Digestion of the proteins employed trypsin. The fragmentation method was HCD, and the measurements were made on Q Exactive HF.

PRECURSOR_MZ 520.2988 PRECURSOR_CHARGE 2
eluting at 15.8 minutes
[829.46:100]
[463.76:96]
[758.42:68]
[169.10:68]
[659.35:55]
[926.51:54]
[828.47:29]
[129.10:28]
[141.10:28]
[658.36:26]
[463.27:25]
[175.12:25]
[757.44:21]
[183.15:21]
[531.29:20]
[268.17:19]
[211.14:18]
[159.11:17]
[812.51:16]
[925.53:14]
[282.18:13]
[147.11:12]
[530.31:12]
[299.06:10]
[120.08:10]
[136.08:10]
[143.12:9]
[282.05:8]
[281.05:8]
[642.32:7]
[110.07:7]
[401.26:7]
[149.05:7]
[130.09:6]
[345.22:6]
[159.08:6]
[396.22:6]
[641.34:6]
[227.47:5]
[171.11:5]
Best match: IPAVQE[Carbamidomethyl]AVR
Estimated confidence: probable, 90%
Chemical formula: C45H78N14O14; Bonds covered: 7 of 8; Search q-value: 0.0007
Matched peaks:
y1	175.12
y3	345.22
y4	531.29
y5	659.35
y6	758.42
y7	829.46
y8	926.51
y8^2	463.76
b2	211.14
b3	282.18
y5-H2O	641.34
y5-NH3	642.32
a2	183.15
int PA-CO	141.10
int AV-CO	143.12
int PA	169.10
int AV	171.11
int PAV	268.17
int PAVQ	396.22